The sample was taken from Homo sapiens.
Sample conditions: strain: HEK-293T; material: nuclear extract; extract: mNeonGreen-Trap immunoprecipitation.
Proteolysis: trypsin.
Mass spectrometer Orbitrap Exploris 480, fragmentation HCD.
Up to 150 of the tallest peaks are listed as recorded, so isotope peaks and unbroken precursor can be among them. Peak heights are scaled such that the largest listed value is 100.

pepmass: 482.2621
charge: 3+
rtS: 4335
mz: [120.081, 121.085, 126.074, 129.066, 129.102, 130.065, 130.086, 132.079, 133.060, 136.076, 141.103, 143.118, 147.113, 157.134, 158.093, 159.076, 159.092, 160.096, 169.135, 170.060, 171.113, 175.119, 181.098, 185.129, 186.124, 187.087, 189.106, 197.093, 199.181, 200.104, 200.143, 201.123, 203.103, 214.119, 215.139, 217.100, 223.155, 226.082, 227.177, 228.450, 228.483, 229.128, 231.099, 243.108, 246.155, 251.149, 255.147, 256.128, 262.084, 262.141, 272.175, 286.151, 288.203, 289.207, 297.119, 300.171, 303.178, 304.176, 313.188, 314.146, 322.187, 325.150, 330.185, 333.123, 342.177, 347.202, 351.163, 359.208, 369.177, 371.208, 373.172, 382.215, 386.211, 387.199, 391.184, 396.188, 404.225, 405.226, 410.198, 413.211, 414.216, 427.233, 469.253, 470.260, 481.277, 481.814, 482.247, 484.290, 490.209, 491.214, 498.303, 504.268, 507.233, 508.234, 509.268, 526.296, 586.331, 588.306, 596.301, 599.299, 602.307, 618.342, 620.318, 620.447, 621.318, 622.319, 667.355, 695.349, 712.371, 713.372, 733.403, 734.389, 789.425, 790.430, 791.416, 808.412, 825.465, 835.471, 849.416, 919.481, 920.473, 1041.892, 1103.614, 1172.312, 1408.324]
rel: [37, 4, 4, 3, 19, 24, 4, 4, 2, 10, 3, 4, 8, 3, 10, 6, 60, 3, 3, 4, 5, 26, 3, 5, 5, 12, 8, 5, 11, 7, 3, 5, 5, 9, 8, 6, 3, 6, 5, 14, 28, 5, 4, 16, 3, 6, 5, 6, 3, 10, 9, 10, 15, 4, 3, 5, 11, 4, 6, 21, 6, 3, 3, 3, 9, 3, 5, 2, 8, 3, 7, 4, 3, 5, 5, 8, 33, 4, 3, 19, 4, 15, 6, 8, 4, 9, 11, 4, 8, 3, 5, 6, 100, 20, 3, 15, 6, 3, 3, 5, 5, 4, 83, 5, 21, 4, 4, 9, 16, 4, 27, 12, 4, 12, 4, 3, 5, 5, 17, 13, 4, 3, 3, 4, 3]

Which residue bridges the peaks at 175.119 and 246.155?
The separation is 71.036, consistent with alanine (A) at residue mass 71.037.

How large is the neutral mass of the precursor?
In daltons, 1443.764, from (m/z − 1.00728) × 3.

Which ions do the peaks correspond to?
507.233 y5, 620.318 y6, 159.092 W immonium, 404.225 y4, 733.403 y7, 175.119 y1, 621.318 y6 M+1, 314.146 NQA internal, 508.234 y5 M+1, 413.211 b4, 712.371 b6, 243.108 NQ internal, 427.233 NQAI internal, 526.296 b5, 919.481 y8, 303.178 y3, 199.181 LL-28 internal, 158.093 y1-17, 286.151 y3-17, 342.177 b3, 695.349 b6-17, 272.175 IW-28 internal, 214.119 b2, 490.209 y5-17, 189.106 LC-28 internal, 396.188 b4-17, 200.104 QA internal, 313.188 QAI internal, 217.100 LC internal, 159.076 TG internal, 229.128 y2-17, 186.124 a2, 227.177 LL internal, 300.171 IW internal, 825.465 b7, 197.093 b2-17, 498.303 a5, 185.129 AI internal, 387.199 y4-17, 602.307 y6-18, 405.226 y4 M+1, 713.372 b6 M+1, 414.216 b4 M+1, 622.319 y6 M+2, 484.290 AIWL internal, 491.214 y5-17 M+1, 129.066 GA internal, 160.096 W immonium M+1, 333.123 CTGA internal, 157.134 AI-28 internal, 509.268 b5-17, 325.150 b3-17, 386.211 y4-18, 330.185 LLC internal, 371.208 AIW internal, 246.155 y2, 262.084 CTG internal

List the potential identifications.
VNQAIWLLCTGAR
Confidence: confident

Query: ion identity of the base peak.
The peak at m/z 507.233 is assigned to y5, which represents the last 5 residues (CTGAR), charge 1+.